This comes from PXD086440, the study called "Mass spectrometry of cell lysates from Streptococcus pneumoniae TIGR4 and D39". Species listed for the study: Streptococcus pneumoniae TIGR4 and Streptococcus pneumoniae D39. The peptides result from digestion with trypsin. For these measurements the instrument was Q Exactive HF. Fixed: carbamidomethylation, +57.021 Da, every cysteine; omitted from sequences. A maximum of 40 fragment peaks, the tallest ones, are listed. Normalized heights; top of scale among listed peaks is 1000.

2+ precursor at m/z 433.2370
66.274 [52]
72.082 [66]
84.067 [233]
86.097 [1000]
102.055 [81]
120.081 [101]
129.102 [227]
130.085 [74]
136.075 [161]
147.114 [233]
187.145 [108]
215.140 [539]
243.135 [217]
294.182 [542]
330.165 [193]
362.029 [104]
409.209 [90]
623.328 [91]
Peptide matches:
- LETIDFK - 0.95
Modified residues: none | Calculated monoisotopic mass: 864.4593 Da | Backbone bonds with an ion: 4 of 6 | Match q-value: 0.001 | Organism: Streptococcus pneumoniae | Order not fixed by the main ion series: L1-E2, T3-I4
Fragment annotation:
y1	147.11
y2	294.18
y3	409.21
y5	623.33
b2	243.14
y1-H2O	129.10
y1-NH3	130.09
a2	215.14
internal TID	330.17
immonium L/I	86.10
immonium E	102.06
immonium F	120.08